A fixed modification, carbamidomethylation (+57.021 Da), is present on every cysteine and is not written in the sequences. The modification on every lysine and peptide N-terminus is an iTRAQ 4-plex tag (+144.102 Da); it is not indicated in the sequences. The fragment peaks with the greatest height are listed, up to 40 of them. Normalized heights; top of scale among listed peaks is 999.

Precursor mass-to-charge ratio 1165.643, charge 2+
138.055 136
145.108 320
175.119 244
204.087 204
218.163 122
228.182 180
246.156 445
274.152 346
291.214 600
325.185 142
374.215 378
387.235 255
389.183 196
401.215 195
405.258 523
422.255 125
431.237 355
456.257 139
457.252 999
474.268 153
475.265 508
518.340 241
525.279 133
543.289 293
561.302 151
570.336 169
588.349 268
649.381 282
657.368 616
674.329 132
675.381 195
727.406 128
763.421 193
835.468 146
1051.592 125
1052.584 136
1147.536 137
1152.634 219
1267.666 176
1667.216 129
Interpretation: TQTISLGQGQGPIAANMINK, firm, 99%
Modified residues: only the fixed ones | Formula: C94[13C]6H172N28[15N]2O31S | Monoisotopic mass: 2329.2667 Da | Share of listed intensity explained: 56% | Protein: Dynein axonemal heavy chain 3 (Dnah3, Q8BW94) | Taxon: Mus musculus | Observed mass: 2329.271 Da
Fragment annotation: 457.25 (b3-18) | 657.37 (b5-18) | 291.21 (y1) | 405.26 (y2) | 475.27 (b3) | 246.16 (b1) | 374.22 (b2) | 145.11 (intact tag) | 649.38 (y4) | 588.35 (b4) | 518.34 (y3) | 675.38 (b5) | 763.42 (y5) | 570.34 (b4-18) | 218.16 (a1)

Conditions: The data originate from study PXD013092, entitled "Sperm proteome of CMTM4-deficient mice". This one is from Mus musculus. Recorded for this sample: material: sperm; itraq mix: Cmtm4 knockout and wild type. Proteolysis was carried out with trypsin. MS instrument: Q Exactive.